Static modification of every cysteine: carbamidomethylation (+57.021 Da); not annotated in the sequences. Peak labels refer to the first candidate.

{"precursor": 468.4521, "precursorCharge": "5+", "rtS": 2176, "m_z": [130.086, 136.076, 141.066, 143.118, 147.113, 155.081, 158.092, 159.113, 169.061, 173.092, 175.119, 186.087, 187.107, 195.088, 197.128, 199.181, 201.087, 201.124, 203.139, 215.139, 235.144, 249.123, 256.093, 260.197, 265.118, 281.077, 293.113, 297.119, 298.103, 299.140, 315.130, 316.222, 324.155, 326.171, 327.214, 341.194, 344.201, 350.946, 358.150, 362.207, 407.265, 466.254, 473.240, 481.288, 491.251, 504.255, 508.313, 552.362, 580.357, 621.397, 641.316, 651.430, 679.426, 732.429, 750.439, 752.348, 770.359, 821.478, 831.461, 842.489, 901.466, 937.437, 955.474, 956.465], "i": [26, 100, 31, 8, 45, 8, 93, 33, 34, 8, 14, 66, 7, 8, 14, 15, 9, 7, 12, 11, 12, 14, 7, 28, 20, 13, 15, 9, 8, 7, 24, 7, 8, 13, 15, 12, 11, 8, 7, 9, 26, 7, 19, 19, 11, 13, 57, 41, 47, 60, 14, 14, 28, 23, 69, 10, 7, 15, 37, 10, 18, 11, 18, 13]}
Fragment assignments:
m/z 147.113: y1 +K
m/z 341.194: y3 +GH
m/z 504.255: y4 +Y
m/z 641.316: y5 +H
m/z 770.359: y6 +Q(deam)
m/z 956.465: y8 +SV
m/z 327.214: b3 +GLR
m/z 481.288: b5 +PG
m/z 580.357: b6 +V
m/z 679.426: b7 +V
m/z 842.489: b8 +Y
m/z 130.086: y1-NH3
m/z 143.118: a2
m/z 552.362: a6
m/z 651.430: a7
m/z 297.119: EGQ-H2O internal
m/z 315.130: EGQ internal
m/z 358.150: HYG internal
m/z 362.207: VVY internal
m/z 491.251: VVYE internal
m/z 136.076: immonium Y
Top hit: GLRPGVVYEGQLISVQ(deam)HYGHK, probability 90%; GLRPGVVYEGQ(deam)LISVQHYGHK, probability 5%
Chemical formula: C106H164N30O30; Monoisotopic mass: 2337.2230 Da; Error: +0.5 ppm; Intensity explained: 34%; Cleavages seen: 11 of 20; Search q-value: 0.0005; Protein's organism: Equus caballus

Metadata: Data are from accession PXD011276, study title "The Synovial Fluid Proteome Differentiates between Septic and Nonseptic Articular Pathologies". Organism of origin: Equus caballus. Sample conditions: material: synovial fluid; health: osteochondrosis; extract: ProteoMiner low-abundance protein enrichment, on-bead tryptic digest. The peptides result from digestion with trypsin. Instrument: Q Exactive.